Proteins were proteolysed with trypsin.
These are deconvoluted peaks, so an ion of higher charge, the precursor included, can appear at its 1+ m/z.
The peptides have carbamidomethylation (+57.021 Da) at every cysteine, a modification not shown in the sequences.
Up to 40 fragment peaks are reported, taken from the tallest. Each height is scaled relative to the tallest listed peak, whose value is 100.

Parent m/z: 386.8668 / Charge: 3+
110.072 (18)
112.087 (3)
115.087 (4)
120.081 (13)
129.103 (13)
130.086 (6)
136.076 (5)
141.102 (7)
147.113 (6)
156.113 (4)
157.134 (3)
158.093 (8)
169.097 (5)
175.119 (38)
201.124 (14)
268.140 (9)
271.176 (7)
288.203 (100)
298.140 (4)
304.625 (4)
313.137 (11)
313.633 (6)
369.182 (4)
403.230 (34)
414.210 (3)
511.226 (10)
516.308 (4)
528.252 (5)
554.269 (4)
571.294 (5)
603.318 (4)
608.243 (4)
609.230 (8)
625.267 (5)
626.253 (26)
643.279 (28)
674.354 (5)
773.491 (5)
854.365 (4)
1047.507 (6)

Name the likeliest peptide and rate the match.
QRENDIDIR
Probability: 0.99

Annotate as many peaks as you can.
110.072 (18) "unassigned"
112.087 (3) "imm R-NH3"
115.087 (4) "unassigned"
120.081 (13) "unassigned"
129.103 (13) "unassigned"
130.086 (6) "unassigned"
136.076 (5) "unassigned"
141.102 (7) "unassigned"
147.113 (6) "unassigned"
156.113 (4) "unassigned"
157.134 (3) "unassigned"
158.093 (8) "y1-NH3"
169.097 (5) "unassigned"
175.119 (38) "y1"
201.124 (14) "unassigned"
268.140 (9) "b2-NH3"
271.176 (7) "y2-NH3"
288.203 (100) "y2"
298.140 (4) "unassigned"
304.625 (4) "unassigned"
313.137 (11) "b5-H2O(2+)"
313.633 (6) "b5-NH3(2+)"
369.182 (4) "unassigned"
403.230 (34) "y3"
414.210 (3) "b3"
511.226 (10) "b4-NH3"
516.308 (4) "unassigned"
528.252 (5) "b4"
554.269 (4) "unassigned"
571.294 (5) "unassigned"
603.318 (4) "unassigned"
608.243 (4) "unassigned"
609.230 (8) "unassigned"
625.267 (5) "b5-H2O"
626.253 (26) "b5-NH3"
643.279 (28) "b5"
674.354 (5) "unassigned"
773.491 (5) "unassigned"
854.365 (4) "b7-NH3"
1047.507 (6) "unassigned"

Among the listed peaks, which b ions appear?
b3, b4 and b5.